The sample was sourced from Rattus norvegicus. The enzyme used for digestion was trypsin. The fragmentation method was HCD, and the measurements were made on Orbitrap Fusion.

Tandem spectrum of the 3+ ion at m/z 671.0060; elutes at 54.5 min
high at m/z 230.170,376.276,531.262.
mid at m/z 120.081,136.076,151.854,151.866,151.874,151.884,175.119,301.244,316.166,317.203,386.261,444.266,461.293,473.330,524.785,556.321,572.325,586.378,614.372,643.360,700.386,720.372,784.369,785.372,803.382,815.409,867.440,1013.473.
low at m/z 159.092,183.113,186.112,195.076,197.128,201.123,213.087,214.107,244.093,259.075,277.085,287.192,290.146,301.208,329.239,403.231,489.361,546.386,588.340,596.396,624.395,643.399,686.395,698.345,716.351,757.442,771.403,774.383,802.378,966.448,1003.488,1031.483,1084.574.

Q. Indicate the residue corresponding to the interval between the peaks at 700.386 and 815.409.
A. The gap amounts to 115.023; the matching residue is aspartate (D) at residue mass 115.027.

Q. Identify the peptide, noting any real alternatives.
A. (tmt)-GVGEAGDESIFSVMIDR 99%

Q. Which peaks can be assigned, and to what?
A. imm F at 120.08, y1+ at 175.12, tag ion at 230.17, int AGD at 244.09, b1+ at 287.19, y2+ at 290.15, b2+ at 386.26, y3+ at 403.23, b4+ at 572.33, b5+ at 643.36, b6+ at 700.39, y6+ at 720.37, b7+ at 815.41, y7+ at 867.44, a9+ at 1003.49, b9-H2O+ at 1013.47, b9+ at 1031.48